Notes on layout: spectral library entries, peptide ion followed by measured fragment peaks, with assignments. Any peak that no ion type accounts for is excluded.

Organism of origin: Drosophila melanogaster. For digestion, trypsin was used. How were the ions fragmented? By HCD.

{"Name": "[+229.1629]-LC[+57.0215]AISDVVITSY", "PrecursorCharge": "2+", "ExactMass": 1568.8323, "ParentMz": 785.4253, "mass": [136.076, 161.092, 182.081, 189.087, 203.066, 230.170, 269.113, 315.259, 343.254, 503.285, 546.327, 574.323, 659.413, 687.406, 774.440, 889.466, 988.534], "int": [13.6, 9.6, 12.4, 6.2, 7.5, 44.0, 5.1, 17.3, 11.4, 17.0, 4.7, 35.1, 6.0, 21.6, 7.5, 100.0, 11.1], "annotation": ["imm. Y", "int. TS-CO", "y1", "int. TS", "int. SD", "whole tag", "y2", "a1", "b1", "b2", "a3", "b3", "a4", "b4", "b5", "b6", "b7"]}
Probability: 0.99

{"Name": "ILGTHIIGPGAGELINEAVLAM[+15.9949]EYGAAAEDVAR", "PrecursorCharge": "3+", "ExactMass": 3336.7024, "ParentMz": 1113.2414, "mass": [110.072, 136.076, 175.119, 199.181, 228.135, 244.093, 315.131, 345.225, 409.220, 460.253, 494.309, 522.305, 607.394, 608.839, 635.389, 660.332, 665.381, 731.370, 748.473, 802.407, 805.492, 843.469, 859.429, 1022.493, 1030.612, 1087.631, 1151.537, 1216.671, 1234.573, 1305.609, 1329.755, 1369.604, 1418.696, 1442.832], "int": [48.1, 27.9, 70.1, 21.5, 19.7, 49.7, 26.4, 63.0, 16.4, 18.2, 23.4, 53.8, 23.2, 55.8, 70.7, 26.2, 33.8, 41.5, 63.1, 22.1, 27.8, 30.4, 100.0, 75.0, 18.1, 20.7, 47.0, 71.5, 53.8, 84.3, 49.6, 19.3, 65.6, 19.9], "annotation": ["imm. H", "imm. Y", "y1", "a2", "int. IN", "int. NE", "int. NEA", "y3", "int. LGTH", "y4", "a5", "b5", "a6", "b13++", "b6", "y6", "b14++", "y7", "b7", "y8", "b8", "b17++", "y9", "y10", "b11", "b12", "y11", "b13", "y12-CH4SO", "y13-CH4SO", "b14", "y13", "y14-CH4SO", "b15"]}
Probability: 0.99

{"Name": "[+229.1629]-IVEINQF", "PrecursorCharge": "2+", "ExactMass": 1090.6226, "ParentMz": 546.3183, "mass": [101.071, 102.055, 120.081, 166.086, 230.170, 276.134, 277.118, 315.259, 343.254, 414.328, 442.323, 543.371, 571.366, 656.454, 684.450, 798.493], "int": [6.5, 5.7, 36.1, 18.3, 65.0, 17.0, 7.0, 36.4, 83.1, 10.8, 70.2, 26.1, 100.0, 4.4, 6.7, 2.4], "annotation": ["imm. Q", "imm. E", "imm. F", "y1", "whole tag", "y2-H2O", "y2-NH3", "a1", "b1", "a2", "b2", "a3", "b3", "a4", "b4", "b5"]}
Probability: 0.98

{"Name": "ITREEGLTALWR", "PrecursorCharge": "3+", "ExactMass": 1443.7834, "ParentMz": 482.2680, "mass": [158.093, 159.092, 175.119, 344.173, 361.199, 474.283, 545.321, 629.326, 646.368, 658.354, 686.348], "int": [25.0, 65.1, 100.0, 40.5, 58.3, 62.8, 68.6, 32.4, 66.7, 42.8, 82.5], "annotation": ["y1-NH3", "imm. W", "y1", "y2-NH3", "y2", "y3", "y4", "b5", "y5", "a6", "b6"]}
Probability: 0.99